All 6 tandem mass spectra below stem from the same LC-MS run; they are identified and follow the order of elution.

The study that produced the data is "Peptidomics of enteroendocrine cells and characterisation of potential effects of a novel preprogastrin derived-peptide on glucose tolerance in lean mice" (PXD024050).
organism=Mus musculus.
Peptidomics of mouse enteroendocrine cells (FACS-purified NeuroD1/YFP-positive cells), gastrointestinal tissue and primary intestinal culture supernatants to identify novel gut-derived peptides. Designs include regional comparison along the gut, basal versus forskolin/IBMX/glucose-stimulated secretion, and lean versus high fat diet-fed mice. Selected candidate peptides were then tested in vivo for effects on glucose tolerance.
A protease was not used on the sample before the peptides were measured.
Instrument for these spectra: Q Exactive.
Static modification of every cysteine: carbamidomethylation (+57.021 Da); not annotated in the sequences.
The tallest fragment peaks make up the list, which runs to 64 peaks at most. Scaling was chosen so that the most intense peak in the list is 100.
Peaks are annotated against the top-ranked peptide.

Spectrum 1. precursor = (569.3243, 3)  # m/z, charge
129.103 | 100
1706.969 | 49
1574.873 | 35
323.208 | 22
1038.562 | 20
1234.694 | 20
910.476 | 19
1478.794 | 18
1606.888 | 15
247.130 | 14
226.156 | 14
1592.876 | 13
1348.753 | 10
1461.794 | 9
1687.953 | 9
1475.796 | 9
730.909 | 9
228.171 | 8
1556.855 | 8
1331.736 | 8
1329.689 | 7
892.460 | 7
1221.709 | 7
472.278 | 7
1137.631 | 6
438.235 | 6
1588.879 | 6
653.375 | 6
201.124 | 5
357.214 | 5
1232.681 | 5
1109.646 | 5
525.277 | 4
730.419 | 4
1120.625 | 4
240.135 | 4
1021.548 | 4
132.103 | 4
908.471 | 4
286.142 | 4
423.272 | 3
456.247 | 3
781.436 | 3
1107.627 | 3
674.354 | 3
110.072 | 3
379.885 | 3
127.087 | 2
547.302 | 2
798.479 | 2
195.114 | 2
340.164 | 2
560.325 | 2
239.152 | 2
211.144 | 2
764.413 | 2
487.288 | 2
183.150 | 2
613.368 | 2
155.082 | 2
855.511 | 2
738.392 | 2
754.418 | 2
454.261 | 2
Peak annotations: y1 +L 132.103, y2 +D 247.130, y4 +PK 472.278, y8 754.418, y10 +GP 908.471, y12++ +GK 547.302, y13 +K 1221.709, y15 +EQ 1478.794, y16 +K 1606.888, b2 +VK 228.171, b3 +E 357.214, b5 +QK 613.368, b7 +GK 798.479, b8 +G 855.511, b12 1137.631, b13 +P 1234.694, b14 +P 1331.736, b15++ +K 730.419, b16 +D 1574.873, y4-H2O 454.261, y15-NH3 1461.794, y15-H2O++ 730.909, y16-H2O 1588.879, b2-NH3 211.144, b12-NH3 1120.625, b12-H2O++ 560.325, b16-H2O 1556.855, a12 1109.646, internal PPK 323.208, internal PPKD 438.235
Suggested sequence: VKEQKGKGPGGAPPKDL [99%]
PTMs: none
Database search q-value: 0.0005
Protein: Gastrokine-1 (Gkn1, Q9CR36)
Observed mass: 1704.951 Da
Order not shown by the fragments: G6-K7, G10-A12

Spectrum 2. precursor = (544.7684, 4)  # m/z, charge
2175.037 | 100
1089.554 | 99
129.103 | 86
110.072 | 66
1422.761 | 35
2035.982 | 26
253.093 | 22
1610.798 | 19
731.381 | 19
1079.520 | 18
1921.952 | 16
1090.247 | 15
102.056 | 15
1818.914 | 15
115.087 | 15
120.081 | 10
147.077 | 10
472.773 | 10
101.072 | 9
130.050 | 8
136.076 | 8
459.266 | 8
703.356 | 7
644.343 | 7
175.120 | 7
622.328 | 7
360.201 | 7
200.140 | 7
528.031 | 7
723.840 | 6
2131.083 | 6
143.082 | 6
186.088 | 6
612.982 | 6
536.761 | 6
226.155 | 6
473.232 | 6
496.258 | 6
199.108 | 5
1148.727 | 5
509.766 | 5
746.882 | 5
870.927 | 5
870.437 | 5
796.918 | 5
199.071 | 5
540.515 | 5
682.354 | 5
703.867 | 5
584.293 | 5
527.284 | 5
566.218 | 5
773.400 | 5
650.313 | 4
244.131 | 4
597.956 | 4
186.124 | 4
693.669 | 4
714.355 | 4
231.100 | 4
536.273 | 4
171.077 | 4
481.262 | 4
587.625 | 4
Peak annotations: y1 +R 175.120, y3 +QG 360.201, y4 +V 459.266, y6 +GQ 644.343, y7 +S 731.381, y13 1422.761, y16++ +ETS 870.437, y17+++ +P 612.982, b2 +HD 253.093, b5 +SPE 566.218, y7-NH3 714.355, y13-NH3++ 703.356, y14-NH3++ 746.882, y15-H2O++ 796.918, y17-H2O 1818.914, p-NH3++++ 540.515, imm Q 101.072, imm E 102.056, imm H 110.072
Suggested sequence: HDSPETSPIRSTHSGQVQGR [99%]
PTMs: none
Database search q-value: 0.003
Protein: Carboxylic ester hydrolase (Ces2g, E9PV38)
Observed mass: 2175.044 Da
Order not shown by the fragments: H1-D2, T6-S7, P8-H13, G15-Q16, Q18-G19

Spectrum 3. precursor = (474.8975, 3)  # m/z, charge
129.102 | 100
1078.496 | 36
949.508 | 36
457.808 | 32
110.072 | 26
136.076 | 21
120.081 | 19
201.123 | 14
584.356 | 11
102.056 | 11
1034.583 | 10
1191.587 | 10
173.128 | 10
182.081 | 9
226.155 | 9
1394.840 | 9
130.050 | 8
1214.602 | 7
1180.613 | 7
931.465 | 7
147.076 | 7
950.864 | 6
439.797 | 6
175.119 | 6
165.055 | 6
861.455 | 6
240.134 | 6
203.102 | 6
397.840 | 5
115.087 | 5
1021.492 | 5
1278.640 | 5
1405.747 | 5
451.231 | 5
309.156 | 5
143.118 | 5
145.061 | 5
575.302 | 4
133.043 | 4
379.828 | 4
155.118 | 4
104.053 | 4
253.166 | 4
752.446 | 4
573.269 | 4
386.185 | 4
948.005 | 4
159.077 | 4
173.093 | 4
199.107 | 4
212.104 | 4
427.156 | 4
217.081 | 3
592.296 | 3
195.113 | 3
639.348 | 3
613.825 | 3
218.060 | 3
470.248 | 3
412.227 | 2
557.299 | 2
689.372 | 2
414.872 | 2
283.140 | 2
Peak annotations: y2 +PS 203.102, y5 +PRK 584.356, y7 +NY 861.455, y8 +C 1021.492, y9 +G 1078.496, y10 +L 1191.587, y11 +S 1278.640, b2 +GS 145.061, imm C(cam) 133.043, imm Y 136.076
Suggested sequence: GSSLGCNYPRKPS [99%]
PTMs: only the fixed ones
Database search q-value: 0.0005
Protein: Chymotrypsin-like elastase family member 2A (Cela2a, P05208)
Observed mass: 1421.671 Da
Order not shown by the fragments: G1-S2, N7-Y8, P9-K11, P12-S13

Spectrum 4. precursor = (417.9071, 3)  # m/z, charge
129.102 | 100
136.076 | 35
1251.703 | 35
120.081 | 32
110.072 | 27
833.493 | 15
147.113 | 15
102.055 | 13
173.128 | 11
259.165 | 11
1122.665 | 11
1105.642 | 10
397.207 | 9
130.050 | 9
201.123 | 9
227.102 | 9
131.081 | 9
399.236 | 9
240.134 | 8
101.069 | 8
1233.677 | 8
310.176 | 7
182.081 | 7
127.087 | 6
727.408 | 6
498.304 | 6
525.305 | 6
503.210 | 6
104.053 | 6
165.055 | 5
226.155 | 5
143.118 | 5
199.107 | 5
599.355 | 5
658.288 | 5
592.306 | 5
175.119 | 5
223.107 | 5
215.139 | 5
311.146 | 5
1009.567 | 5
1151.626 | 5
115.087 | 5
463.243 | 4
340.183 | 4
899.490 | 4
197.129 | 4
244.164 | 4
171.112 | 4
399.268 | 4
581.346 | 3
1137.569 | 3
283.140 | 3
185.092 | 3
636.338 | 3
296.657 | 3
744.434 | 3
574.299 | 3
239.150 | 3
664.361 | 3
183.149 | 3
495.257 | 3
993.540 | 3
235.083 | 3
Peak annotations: y1 +K 147.113, y2 +Y 310.176, y3 +S 397.207, y3++ 199.107, y4 +K 525.305, y9 1122.665, b6 727.408, y1-H2O 129.102, y9-NH3 1105.642, b2-H2O 240.134, a1 102.055, p 1251.703, imm Y 136.076
Suggested sequence: EKKNNLKSYK [90%]
PTMs: none
Observed mass: 1250.699 Da
Order not shown by the fragments: K2-L6

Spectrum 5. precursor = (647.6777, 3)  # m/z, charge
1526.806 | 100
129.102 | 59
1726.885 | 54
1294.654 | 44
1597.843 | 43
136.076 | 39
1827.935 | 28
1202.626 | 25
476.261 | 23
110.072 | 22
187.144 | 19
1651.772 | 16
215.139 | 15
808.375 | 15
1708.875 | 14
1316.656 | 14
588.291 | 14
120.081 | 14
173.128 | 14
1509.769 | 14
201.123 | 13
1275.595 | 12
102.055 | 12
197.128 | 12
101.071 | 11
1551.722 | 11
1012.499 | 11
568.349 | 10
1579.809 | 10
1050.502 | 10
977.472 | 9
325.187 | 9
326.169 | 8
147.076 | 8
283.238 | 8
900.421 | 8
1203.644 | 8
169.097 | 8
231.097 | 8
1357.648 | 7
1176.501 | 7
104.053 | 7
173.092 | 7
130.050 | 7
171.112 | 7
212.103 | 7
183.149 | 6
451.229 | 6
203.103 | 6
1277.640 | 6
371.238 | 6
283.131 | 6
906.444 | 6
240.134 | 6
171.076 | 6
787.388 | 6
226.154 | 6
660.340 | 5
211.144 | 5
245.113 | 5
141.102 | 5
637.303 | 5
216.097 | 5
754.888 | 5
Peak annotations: y1 +Q 147.076, y7 906.444, y8 +A 977.472, y10 +PK 1202.626, y13 +PLN 1526.806, y14 +A 1597.843, y15 +E 1726.885, y16 +T 1827.935, b2 +LT 215.139, y1-NH3 130.050, y2-NH3 231.097, y13-NH3 1509.769, y15-H2O 1708.875, b2-H2O 197.128, b3-H2O 326.169, a2 187.144, internal AP-CO 141.102, internal AP 169.097, internal PL-CO 183.149, internal PL 211.144, internal NP 212.103, internal PK 226.154, internal PLN 325.187, imm Q 101.071, imm E 102.055, imm M 104.053
Suggested sequence: LTEAPLNPKANREKMTQ [99%]
PTMs: none
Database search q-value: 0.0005
Observed mass: 1940.011 Da
Order not shown by the fragments: P5-N7, P8-K9, N11-T16

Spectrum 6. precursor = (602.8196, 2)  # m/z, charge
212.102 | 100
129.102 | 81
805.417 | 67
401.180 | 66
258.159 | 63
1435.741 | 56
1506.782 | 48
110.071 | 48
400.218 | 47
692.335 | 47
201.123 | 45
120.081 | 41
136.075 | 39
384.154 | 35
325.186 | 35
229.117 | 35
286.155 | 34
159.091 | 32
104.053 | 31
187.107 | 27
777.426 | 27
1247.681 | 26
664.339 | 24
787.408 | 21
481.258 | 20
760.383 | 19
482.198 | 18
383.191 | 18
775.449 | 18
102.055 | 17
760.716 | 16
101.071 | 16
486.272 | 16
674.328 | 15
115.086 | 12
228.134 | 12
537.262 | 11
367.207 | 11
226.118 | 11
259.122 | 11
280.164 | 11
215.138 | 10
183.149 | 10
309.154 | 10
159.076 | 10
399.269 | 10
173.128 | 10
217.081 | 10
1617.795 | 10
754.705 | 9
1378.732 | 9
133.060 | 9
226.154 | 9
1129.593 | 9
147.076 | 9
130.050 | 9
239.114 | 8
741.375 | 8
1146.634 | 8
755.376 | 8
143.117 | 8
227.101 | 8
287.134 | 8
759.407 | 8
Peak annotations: y4 400.218, b2 +HT 239.114, b5 +DAG 482.198, b7 +PI 692.335, b8 +I 805.417, b11 +PNL 1129.593, y4-NH3 383.191, b7-H2O 674.328, b8-H2O 787.408, a7 664.339, a8 777.426, imm H 110.071
Suggested sequence: HTDAGPIIPNLG [90%]
PTMs: none
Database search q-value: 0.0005
Protein: Pancreatic triacylglycerol lipase (Pnlip, Q6P8U6)
Observed mass: 1203.625 Da
Order not shown by the fragments: H1-T2, D3-G5, P6-I7, P9-L11